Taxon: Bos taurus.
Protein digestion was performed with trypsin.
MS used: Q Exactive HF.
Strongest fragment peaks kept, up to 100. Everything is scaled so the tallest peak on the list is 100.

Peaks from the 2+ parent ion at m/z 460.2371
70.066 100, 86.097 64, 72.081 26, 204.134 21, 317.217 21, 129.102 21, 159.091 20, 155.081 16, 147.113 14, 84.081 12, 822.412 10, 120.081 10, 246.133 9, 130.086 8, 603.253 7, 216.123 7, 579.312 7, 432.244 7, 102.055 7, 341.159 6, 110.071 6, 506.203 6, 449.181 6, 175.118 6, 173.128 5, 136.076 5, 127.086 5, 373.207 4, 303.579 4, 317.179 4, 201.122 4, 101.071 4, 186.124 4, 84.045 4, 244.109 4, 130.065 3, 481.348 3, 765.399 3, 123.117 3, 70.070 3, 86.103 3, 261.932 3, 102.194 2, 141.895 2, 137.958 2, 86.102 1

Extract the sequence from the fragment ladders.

The precursor at m/z 460.2371 with charge 2+ has a neutral mass of 918.460 Da.

The y-ion series, read from the C-terminus, with a start of 19.018 (water plus a proton):
y1 147.113: +128.095 = K
y2 204.134: +57.021 = G
y3 317.217: +113.083 = L/I
y4 432.244: +115.027 = D
y5 579.312: +147.068 = F
y6 765.399: +186.087 = W
y7 822.412: +57.013 = G
End of the y ladder to MH+: 97.05 = P

Series: b; read from: N-terminus; start: a proton (1.007):
b2 155.081: +154.074 = a gap that could be G + P
b3 341.159: +186.078 = W
b5 603.253: +262.094 = a gap that could be D + F, or M + M
From the end of the b ladder to the whole peptide (MH+, less water): 298.20 = a gap, left open

The peptide matched here is PGWFDIGK; its mass is calculated as 918.460 Da. The steps do not tell L from I, so the letters chosen there are not shown by the ladders.

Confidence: 99%
Peak identities:
ion	m/z
y1	147.113
y2	204.134
y3	317.217
y4	432.244
y5	579.312
y6	765.399
y7	822.412
b2	155.081
b3	341.159
b5	603.253
y1-H2O	129.102
y1-NH3	130.086
y2-H2O	186.124
a2	127.086
internal GW	244.109
internal WFD	449.181
internal GWFD	506.203
immonium P	70.066
immonium K-NH3	84.081
immonium L/I	86.097
immonium F	120.081
immonium W	159.091